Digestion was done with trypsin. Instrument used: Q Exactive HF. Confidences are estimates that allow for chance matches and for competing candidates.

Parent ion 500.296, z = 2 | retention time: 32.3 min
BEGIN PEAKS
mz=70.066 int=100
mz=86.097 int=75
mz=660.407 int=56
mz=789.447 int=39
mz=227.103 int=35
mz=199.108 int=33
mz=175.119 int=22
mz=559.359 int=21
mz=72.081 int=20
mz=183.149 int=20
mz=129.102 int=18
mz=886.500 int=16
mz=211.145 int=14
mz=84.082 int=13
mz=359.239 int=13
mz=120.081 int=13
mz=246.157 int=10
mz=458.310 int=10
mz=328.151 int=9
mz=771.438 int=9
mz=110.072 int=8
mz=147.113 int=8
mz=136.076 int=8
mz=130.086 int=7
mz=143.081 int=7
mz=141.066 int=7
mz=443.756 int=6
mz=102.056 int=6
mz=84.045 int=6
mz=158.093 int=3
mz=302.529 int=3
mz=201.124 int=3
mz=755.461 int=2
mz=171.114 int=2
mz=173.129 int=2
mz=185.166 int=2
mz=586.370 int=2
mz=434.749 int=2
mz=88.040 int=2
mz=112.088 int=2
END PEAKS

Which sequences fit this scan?
LPETTVIAR [99%]

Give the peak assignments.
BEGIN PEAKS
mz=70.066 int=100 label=Imm-P
mz=86.097 int=75 label=Imm-L/I
mz=660.407 int=56 label=y6
mz=789.447 int=39 label=y7
mz=227.103 int=35 label=PE internal
mz=199.108 int=33 label=PE-CO internal
mz=175.119 int=22 label=y1
mz=559.359 int=21 label=y5
mz=72.081 int=20 label=Imm-V
mz=183.149 int=20 label=a2
mz=129.102 int=18 label=n/a
mz=886.500 int=16 label=y8
mz=211.145 int=14 label=b2
mz=84.082 int=13 label=n/a
mz=359.239 int=13 label=y3
mz=120.081 int=13 label=n/a
mz=246.157 int=10 label=y2
mz=458.310 int=10 label=y4
mz=328.151 int=9 label=PET internal
mz=771.438 int=9 label=y7-H2O
mz=110.072 int=8 label=n/a
mz=147.113 int=8 label=n/a
mz=136.076 int=8 label=n/a
mz=130.086 int=7 label=n/a
mz=143.081 int=7 label=n/a
mz=141.066 int=7 label=n/a
mz=443.756 int=6 label=y8++
mz=102.056 int=6 label=Imm-E
mz=84.045 int=6 label=Imm-E-H2O
mz=158.093 int=3 label=y1-NH3
mz=302.529 int=3 label=n/a
mz=201.124 int=3 label=TV internal
mz=755.461 int=2 label=n/a
mz=171.114 int=2 label=n/a
mz=173.129 int=2 label=TV-CO internal
mz=185.166 int=2 label=n/a
mz=586.370 int=2 label=n/a
mz=434.749 int=2 label=y8-H2O++
mz=88.040 int=2 label=n/a
mz=112.088 int=2 label=Imm-R-NH3
END PEAKS

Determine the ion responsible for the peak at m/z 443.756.
The peak at m/z 443.756 is y8++: the last 8 residues (PETTVIAR), charge 2+.